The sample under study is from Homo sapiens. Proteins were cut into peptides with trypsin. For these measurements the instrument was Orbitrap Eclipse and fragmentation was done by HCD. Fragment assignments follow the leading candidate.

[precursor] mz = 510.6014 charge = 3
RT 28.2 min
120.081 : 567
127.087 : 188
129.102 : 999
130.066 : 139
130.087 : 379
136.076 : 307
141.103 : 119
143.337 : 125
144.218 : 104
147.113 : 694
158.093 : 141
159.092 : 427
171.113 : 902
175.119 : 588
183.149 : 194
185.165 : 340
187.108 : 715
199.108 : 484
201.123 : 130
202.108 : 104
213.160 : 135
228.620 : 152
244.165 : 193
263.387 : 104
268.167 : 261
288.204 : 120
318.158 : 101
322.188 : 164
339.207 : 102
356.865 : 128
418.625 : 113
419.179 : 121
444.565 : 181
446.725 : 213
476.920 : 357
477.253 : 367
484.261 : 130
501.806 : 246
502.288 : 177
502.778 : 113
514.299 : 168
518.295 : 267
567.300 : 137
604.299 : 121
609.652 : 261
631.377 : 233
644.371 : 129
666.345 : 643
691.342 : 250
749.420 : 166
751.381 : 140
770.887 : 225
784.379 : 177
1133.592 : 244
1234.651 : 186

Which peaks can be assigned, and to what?
- y1, 147.113
- y4, 518.295
- y5, 631.377
- y9, 1133.592
- y9(2+), 567.300
- y10, 1234.651
- y11(2+), 666.345
- y12(3+), 476.920
- b2, 199.108
- y1-H2O, 129.102
- y1-NH3, 130.087
- y2-NH3(2+), 130.066
- a2, 171.113
- a3, 268.167
- y12(3+) iso1, 477.253

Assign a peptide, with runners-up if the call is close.
TPPTMEEILKNEK (99%)